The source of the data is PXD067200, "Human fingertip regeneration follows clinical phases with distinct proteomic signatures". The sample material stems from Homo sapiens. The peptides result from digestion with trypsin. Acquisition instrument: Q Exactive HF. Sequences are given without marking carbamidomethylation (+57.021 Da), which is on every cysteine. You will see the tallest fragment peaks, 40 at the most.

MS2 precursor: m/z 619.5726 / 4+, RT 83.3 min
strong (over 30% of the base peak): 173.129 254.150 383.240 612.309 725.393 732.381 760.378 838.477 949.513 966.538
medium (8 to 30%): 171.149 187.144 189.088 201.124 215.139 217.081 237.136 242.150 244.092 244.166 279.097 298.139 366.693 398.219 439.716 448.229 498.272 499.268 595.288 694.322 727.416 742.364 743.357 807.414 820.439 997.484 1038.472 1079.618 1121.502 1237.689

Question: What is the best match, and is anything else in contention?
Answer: LFHTNFYDTVGTIQLINDHVK (99%)

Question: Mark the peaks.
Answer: 383.240 [y3], 498.272 [y4], 612.309 [y5], 725.393 [y6], 838.477 [y7], 966.538 [y8], 1079.618 [y9], 1237.689 [y11], 398.219 [b3], 499.268 [b4], 760.378 [b6], 1038.472 [b8], 949.513 [y8-NH3], 742.364 [b6-H2O], 743.357 [b6-NH3], 1121.502 [b9-H2O], 732.381 [a6], 173.129 [internal TV-CO], 187.144 [internal TI-CO], 189.088 [internal DT-CO], 201.124 [internal TV], 215.139 [internal TI], 217.081 [internal DT], 237.136 [internal HV], 242.150 [internal IQ], 279.097 [internal YD]

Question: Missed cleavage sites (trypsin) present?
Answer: Missed cleavages: none.

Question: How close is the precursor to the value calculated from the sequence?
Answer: By calculation the m/z is 619.5721, which means an error of +0.8 ppm.

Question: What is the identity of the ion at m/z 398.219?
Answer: m/z 398.219 is labelled b3, which refers to the first 3 residues (LFH), charge 1+.

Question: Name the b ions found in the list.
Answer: b3, b4, b6 and b8.